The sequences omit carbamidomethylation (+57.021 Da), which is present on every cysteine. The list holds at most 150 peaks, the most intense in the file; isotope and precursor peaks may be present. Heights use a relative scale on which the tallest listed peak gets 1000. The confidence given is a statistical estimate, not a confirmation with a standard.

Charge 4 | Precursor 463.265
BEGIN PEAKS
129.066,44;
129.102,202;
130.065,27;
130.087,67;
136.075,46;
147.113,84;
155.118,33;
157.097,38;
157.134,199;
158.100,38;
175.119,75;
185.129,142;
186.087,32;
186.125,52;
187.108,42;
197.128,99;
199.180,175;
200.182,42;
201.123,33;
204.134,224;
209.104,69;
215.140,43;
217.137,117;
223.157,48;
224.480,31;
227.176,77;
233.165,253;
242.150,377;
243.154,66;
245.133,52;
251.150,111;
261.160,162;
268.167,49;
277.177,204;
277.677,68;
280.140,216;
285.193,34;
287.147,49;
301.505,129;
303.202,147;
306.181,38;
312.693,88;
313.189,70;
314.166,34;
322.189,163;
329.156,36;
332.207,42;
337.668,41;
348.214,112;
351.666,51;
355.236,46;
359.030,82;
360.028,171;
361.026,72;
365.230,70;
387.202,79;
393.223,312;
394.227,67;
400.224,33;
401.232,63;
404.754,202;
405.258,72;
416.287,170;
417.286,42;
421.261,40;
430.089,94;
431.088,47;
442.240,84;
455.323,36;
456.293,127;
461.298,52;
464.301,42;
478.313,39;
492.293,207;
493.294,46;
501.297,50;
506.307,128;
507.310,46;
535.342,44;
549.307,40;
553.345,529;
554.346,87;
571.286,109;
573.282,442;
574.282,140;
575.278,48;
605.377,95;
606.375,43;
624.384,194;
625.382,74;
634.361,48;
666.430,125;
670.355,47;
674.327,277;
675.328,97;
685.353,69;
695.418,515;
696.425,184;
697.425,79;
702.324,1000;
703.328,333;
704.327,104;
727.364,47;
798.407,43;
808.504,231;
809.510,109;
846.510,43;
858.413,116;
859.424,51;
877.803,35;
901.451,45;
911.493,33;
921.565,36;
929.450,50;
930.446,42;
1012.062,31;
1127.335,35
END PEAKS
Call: MLRGDEVGALLAAHLVGK
Match probability: 99%
Other contenders: none
Mods: none | Chemical formula: C81H140N24O23S | Calculated monoisotopic mass: 1849.0244 Da | Intensity explained: 72% | Measured neutral mass: 1849.031 Da | Residues whose order the peaks leave open: M1-L2, G4-D5, V7-G8
Ion assignments: {"147.113": "y1", "204.134": "y2", "303.202": "y3", "416.287": "y4", "553.345": "y5", "277.177": "y5++", "624.384": "y6", "312.693": "y6++", "695.418": "y7", "348.214": "y7++", "808.504": "y8", "404.754": "y8++", "461.298": "y9++", "245.133": "b2", "401.232": "b3", "201.123": "b3++", "573.282": "b5", "287.147": "b5++", "702.324": "b6", "351.666": "b6++", "858.413": "b8", "929.450": "b9", "129.102": "y1-H2O", "130.087": "y1-NH3", "186.125": "y2-H2O", "187.108": "y2-NH3", "285.193": "y3-H2O", "217.137": "a2", "674.327": "a6", "901.451": "a9", "129.066": "GA internal", "157.097": "VG internal", "157.134": "AL-CO internal", "185.129": "AL internal", "199.180": "LL-CO internal", "209.104": "AH internal", "223.157": "HL-CO internal", "227.176": "LL internal", "242.150": "GAL internal", "251.150": "HL internal", "280.140": "AAH internal", "322.189": "AHL internal", "329.156": "RGD internal", "355.236": "GALL internal", "393.223": "LAAH internal", "442.240": "LRGD internal", "200.182": "LL-CO internal isotope", "243.154": "GAL internal isotope", "277.677": "y5++ isotope", "394.227": "LAAH internal isotope", "405.258": "y8++ isotope", "554.346": "y5 isotope", "574.282": "b5 isotope", "625.382": "y6 isotope", "675.328": "a6 isotope", "696.425": "y7 isotope", "697.425": "y7 2nd isotope", "703.328": "b6 isotope", "704.327": "b6 2nd isotope", "809.510": "y8 isotope", "859.424": "b8 isotope", "930.446": "b9 isotope"}

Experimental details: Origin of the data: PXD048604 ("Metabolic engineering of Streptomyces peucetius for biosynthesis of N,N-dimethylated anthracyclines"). organism=Streptomyces peucetius subsp. caesius. The proteins were cleaved with trypsin. MS2 spectra: HCD, acquired on Q Exactive HF.